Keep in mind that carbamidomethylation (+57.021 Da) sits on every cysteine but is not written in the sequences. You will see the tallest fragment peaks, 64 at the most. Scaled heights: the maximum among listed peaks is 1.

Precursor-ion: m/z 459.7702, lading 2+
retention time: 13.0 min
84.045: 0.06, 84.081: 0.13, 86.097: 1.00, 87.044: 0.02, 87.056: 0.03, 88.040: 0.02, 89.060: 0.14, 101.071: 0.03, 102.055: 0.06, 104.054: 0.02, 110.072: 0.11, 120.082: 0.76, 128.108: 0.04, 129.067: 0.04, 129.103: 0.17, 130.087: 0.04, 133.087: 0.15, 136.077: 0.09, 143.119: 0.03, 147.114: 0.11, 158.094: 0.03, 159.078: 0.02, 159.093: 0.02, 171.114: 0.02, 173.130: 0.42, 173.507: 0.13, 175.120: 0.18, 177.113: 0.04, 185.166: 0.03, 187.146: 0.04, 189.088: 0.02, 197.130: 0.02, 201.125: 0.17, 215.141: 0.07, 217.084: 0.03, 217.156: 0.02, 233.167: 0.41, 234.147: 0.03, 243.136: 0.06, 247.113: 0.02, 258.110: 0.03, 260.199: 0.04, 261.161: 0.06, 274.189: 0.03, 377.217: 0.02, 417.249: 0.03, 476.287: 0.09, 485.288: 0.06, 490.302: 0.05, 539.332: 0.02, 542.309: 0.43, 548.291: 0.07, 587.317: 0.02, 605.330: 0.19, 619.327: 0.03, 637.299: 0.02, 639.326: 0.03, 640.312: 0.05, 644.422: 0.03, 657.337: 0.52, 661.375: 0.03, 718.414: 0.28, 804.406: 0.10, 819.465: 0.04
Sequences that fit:
- SIIEVTTR (70%)
- VTIDTITR (25%)
Another sequence also explains some of the peaks.
Explained peaks (top candidate): immonium E-H2O = 84.045 | immonium L/I = 86.097 | immonium E = 102.055 | y1-NH3 = 158.094 | a2 = 173.130 | y1 = 175.120 | b2 = 201.125 | y3 = 377.217 | y4 = 476.287 | y5-H2O = 587.317 | y5 = 605.330 | y6 = 718.414

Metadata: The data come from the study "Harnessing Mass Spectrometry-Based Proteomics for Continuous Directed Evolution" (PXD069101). The sample material stems from Saccharomyces cerevisiae. The sample: method: nano C18 LC, Orbitrap Fusion DDA, label-free. Proteolytic enzyme: trypsin. Fragmented by HCD.